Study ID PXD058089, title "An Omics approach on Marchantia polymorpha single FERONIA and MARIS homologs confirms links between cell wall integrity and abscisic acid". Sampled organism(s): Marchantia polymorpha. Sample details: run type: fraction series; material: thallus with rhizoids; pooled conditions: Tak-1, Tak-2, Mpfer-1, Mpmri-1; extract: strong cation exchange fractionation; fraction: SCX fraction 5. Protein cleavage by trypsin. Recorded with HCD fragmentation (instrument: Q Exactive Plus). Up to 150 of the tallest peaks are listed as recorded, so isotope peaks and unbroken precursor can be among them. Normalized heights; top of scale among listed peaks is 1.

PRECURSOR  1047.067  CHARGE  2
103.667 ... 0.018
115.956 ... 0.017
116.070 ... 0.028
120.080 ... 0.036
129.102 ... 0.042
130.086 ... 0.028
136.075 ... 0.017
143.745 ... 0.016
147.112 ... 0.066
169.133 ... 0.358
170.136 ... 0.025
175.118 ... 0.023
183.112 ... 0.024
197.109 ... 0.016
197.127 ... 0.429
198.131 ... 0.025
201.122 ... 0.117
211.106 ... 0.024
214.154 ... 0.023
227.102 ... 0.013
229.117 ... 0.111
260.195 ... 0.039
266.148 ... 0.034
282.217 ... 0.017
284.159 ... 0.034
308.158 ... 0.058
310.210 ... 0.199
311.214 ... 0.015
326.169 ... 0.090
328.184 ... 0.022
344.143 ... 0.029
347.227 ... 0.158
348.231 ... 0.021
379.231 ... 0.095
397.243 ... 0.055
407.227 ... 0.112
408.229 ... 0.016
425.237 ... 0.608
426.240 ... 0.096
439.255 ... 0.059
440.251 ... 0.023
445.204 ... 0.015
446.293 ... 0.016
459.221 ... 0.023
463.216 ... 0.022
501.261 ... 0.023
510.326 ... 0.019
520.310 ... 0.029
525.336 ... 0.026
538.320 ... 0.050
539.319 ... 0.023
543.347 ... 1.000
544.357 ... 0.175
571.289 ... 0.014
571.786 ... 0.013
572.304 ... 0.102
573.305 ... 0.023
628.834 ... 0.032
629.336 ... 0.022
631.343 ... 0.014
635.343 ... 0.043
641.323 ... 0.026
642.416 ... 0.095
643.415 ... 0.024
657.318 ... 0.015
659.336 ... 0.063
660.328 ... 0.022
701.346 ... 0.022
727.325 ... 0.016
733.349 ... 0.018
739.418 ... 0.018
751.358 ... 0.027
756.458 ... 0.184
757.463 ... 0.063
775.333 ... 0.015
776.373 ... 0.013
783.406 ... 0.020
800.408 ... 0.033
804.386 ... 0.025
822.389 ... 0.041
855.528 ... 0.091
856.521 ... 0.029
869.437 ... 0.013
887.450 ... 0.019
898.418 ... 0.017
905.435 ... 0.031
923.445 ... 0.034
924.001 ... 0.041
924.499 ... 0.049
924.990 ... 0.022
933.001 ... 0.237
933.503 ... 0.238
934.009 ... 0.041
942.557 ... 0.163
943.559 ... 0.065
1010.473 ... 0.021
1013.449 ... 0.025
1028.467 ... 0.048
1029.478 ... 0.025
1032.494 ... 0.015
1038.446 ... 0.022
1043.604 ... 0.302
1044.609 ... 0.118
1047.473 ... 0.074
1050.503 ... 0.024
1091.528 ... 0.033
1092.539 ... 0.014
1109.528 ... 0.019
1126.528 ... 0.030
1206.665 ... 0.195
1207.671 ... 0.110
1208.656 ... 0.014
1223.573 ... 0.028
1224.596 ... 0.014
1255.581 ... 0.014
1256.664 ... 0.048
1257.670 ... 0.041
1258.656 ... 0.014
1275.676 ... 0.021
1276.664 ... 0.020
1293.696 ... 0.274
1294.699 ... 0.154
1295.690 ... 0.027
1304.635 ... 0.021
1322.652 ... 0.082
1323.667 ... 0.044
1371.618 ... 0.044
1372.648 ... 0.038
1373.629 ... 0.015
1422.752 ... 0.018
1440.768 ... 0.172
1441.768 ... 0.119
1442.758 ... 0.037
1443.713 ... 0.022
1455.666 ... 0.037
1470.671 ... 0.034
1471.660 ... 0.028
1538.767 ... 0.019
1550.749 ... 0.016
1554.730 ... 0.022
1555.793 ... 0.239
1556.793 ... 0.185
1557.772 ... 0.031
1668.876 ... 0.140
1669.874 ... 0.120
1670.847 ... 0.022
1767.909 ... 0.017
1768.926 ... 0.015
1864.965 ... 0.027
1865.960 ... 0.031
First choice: EVPVLDFSYTSVNVPVSLK
Probability correct: 99%
Chemical formula: C97H153N21O30
Intensity explained: 77%
Source protein: Clathrin adaptor alpha/beta/gamma-adaptin appendage Ig-like subdomain domain-containing protein (AXG93_4102s1020, A0A176VW45)
Fragment ions:
543.35 y5
425.24 b4
197.13 int VP
169.13 int VP-28
1043.60 y10
1293.70 y12
1555.79 y14
933.50 y17^2 M+1
933.00 y17^2
310.21 int PVL
1206.67 y11
1556.79 y14 M+1
756.46 y7
1440.77 y13
942.56 y9
347.23 y3
1294.70 y12 M+1
1668.88 y15
1669.87 y15 M+1
1441.77 y13 M+1
1044.61 y10 M+1
201.12 a2
407.23 b4-18
229.12 b2
1207.67 y11 M+1
572.30 int PVLDF
426.24 b4 M+1
642.42 y6
855.53 y8
326.17 b3
147.11 y1
943.56 y9 M+1
757.46 y7 M+1
659.34 int PVLDFS
308.16 b3-18
397.24 a4
538.32 b5
924.50 y17-18^2 M+1
635.34 b6-18
129.10 y1-18
934.01 y17^2 M+2
924.00 y17-18^2
260.20 y2
120.08 imm(F)
284.16 int PVS
266.15 int PVS-18
800.41 b7
520.31 b5-18
130.09 y1-17
525.34 y5-18
198.13 int VP M+1
170.14 int VP-28 M+1
211.11 b2-18
1050.50 b9
643.42 y6 M+1
539.32 b5 M+1
573.31 int PVLDF M+1
463.22 int LDFS
328.18 int VLD
348.23 y3 M+1
887.45 b8
1538.77 y14-17
510.33 a5
1422.75 y13-18
136.08 imm(Y)
408.23 b4-18 M+1
446.29 y4
311.21 int PVL M+1
1032.49 b9-18
869.44 b8-18